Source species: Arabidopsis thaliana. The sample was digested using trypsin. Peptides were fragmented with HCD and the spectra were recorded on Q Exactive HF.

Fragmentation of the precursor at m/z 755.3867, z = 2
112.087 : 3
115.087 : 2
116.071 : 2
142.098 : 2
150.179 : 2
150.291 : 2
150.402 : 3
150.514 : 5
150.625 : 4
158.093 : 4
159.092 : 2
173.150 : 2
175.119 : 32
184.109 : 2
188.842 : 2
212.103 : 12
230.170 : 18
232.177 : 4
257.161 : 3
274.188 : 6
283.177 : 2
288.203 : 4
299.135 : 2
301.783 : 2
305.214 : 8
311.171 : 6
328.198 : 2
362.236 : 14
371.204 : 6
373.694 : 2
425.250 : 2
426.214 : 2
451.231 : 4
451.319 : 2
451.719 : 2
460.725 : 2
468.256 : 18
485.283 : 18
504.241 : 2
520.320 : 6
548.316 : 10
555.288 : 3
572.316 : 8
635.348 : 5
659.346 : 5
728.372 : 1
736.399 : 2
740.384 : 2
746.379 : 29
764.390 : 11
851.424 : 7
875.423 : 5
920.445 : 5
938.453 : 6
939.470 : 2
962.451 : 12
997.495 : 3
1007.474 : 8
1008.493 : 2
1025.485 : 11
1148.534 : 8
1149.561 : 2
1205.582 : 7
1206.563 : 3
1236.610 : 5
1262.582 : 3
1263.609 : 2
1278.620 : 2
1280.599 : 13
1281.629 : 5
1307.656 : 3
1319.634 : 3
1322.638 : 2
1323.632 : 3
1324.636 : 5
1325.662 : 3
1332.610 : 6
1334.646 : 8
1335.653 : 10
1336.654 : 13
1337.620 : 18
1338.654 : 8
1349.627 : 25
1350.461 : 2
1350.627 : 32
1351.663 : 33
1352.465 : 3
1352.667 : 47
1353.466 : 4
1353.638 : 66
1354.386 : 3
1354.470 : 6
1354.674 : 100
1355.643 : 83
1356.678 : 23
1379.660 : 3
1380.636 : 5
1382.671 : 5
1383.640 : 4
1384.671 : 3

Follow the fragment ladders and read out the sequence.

For precursor m/z 755.3867 and charge 2+: neutral mass 1508.759 Da.

The y series goes from the C-terminus, and its starting value is water plus a proton (19.018):
y1 175.119: +156.101 = R
y2 274.188: +99.069 = V
y4 485.283: +211.095 = perhaps N + P (order unknown)
y5 572.316: +87.033 = S
y6 659.346: +87.030 = S
y7 746.379: +87.033 = S
y8 875.423: +129.044 = E
y9 962.451: +87.028 = S
y10 1148.534: +186.083 = W
Last y ion to MH+: 361.23 = G with the terminal +304.21

Starting from a proton (1.007), the b series reads from the N-terminus:
b1 362.236: +361.229 = G with the terminal +304.21
b2 548.316: +186.080 = W
b3 635.348: +87.032 = S
b4 764.390: +129.042 = E
b5 851.424: +87.034 = S
b6 938.453: +87.029 = S
b7 1025.485: +87.032 = S
b? 1335.653: +310.168 = a gap (residues unknown)
Last b -> MH+ - H2O (whole peptide): 156.10 = R

Together the steps give (+304.21)-GWSESSS{211.095}VR, with each open stretch written as its mass.

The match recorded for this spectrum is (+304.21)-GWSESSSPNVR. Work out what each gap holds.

PN accounts for the 211.095 gap (calc. 211.096).
The peptide's calculated mass is 1508.754 Da.

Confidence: high, 99%
Explained peaks: 175.119 y(1) | 274.188 y(2) | 485.283 y(4) | 572.316 y(5) | 659.346 y(6) | 746.379 y(7) | 373.694 y(7)²⁺ | 875.423 y(8) | 962.451 y(9) | 1148.534 y(10) | 362.236 b(1) | 548.316 b(2) | 635.348 b(3) | 764.390 b(4) | 851.424 b(5) | 938.453 b(6) | 1025.485 b(7) | 1335.653 b(10) | 158.093 y(1)-NH3 | 257.161 y(2)-NH3 | 371.204 y(3)-NH3 | 468.256 y(4)-NH3 | 555.288 y(5)-NH3 | 728.372 y(7)-H2O | 920.445 b(6)-H2O | 1007.474 b(7)-H2O | 520.320 a(2) | 736.399 a(4) | 997.495 a(7) | 1307.656 a(10) | 299.135 int SPN | 311.171 int PNV | 112.087 Imm-R-NH3 | 159.092 Imm-W | 305.214 whole tag | 1336.654 b(10) 13C